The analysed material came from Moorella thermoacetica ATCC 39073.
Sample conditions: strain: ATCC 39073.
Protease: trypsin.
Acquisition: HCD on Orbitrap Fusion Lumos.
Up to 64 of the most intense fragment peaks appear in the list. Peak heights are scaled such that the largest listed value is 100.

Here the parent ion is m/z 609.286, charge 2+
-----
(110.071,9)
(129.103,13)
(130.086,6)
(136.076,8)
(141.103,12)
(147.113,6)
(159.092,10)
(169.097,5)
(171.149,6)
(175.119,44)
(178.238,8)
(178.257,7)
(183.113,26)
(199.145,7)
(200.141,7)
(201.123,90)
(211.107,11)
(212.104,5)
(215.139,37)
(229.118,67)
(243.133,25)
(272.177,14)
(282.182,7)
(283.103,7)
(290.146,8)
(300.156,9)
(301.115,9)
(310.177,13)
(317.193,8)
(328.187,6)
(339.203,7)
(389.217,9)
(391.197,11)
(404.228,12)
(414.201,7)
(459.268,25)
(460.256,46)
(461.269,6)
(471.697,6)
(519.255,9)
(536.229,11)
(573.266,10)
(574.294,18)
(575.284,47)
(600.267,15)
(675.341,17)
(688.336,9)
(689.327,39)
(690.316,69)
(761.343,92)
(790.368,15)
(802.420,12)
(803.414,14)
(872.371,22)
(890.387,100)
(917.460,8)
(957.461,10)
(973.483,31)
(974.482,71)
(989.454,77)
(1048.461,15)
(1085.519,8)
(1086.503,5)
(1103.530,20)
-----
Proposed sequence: EVVEADDAVDR
Confidence: very high, 99%
Other possibilities: none
Modified residues: none
Chemical formula: C49H80N14O22
Bonds covered: 8 of 10
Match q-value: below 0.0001
Observed mass: 1216.557 Da
Order taken from the database: E1-V2, A5-D6
Peak assignments:
* 171.149 = internal VV-CO
* 175.119 = y1
* 199.145 = internal VV
* 201.123 = a2
* 211.107 = b2-H2O
* 229.118 = b2
* 290.146 = y2
* 310.177 = b3-H2O
* 328.187 = b3
* 389.217 = y3
* 460.256 = y4
* 575.284 = y5
* 761.343 = y7
* 872.371 = y8-H2O
* 890.387 = y8
* 989.454 = y9
Probable co-eluting peptide: IEGNLNDAAAAR, 2+, precursor 607.81. Ions: b2 243.133, b3 300.156, y3 317.193, b4 414.201, y5 459.268, y6 574.294, y7 688.336